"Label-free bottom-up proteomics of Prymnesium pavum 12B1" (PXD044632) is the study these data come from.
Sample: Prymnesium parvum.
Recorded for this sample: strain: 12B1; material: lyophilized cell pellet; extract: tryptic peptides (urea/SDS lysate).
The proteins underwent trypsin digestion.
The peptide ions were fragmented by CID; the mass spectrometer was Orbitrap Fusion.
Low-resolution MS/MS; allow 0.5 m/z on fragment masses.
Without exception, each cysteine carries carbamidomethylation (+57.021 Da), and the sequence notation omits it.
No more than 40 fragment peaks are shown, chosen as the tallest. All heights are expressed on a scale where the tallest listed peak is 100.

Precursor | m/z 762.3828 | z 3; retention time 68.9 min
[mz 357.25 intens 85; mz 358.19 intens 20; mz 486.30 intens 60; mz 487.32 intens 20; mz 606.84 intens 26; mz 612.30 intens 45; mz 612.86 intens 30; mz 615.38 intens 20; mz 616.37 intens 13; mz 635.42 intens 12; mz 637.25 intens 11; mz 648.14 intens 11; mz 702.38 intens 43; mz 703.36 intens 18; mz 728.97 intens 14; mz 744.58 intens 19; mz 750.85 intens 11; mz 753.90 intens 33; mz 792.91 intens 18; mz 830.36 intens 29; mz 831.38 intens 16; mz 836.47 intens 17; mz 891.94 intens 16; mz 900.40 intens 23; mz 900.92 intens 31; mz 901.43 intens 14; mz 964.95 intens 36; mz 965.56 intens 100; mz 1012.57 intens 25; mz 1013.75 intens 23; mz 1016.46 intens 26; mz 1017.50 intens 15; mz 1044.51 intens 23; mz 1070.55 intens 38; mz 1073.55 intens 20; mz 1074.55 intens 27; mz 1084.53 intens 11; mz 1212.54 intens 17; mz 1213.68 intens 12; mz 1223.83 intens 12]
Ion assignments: 357.25 y3, 358.19 y3 M+1, 486.30 y4, 487.32 y4 M+1, 606.84 b12(2+), 615.38 y5, 635.42 b13(2+), 637.25 y12(2+), 702.38 y6, 703.36 y6 M+1, 830.36 y7, 831.38 y7 M+1, 900.92 b18(2+), 964.95 b19(2+), 1012.57 b10, 1016.46 y9, 1017.50 y9 M+1, 1073.55 y10, 1084.53 y21-18(2+), 1212.54 b12, 1213.68 b12 M+1
What it could be:
1. VVDITGKDAIAEGGEQSEEPLK, probable, 90%
Modifications: none; Chemical formula: C97H161N25O38; Precursor error: -7.4 ppm; Share of listed intensity explained: 53%; Cleavages seen: 8 of 21; Protein match: UDP-galactopyranose mutase C-terminal domain-containing protein (AB1Y20_004408, A0AB34IYR0); Protein positions: 25-46; Species: Prymnesium parvum; Measured neutral mass: 2284.127 Da; Order taken from the database: V1-I10, A11-E12, G14-E15, P20-K22